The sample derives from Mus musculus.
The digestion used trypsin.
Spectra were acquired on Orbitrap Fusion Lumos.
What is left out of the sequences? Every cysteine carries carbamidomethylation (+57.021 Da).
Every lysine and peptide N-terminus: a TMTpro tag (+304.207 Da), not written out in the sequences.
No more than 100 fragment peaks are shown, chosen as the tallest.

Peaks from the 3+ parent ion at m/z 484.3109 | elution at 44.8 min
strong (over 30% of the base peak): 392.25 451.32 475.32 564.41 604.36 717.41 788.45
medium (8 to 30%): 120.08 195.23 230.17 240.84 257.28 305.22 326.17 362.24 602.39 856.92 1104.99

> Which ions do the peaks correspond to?
y1 at 451.32, y2 at 564.41, b1 at 392.25, b3 at 602.39, b4 at 717.41, b5 at 788.45, internal-PLD at 326.17, intact tag at 305.22

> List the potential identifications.
SPLDAVLK
Assignment confidence: 99%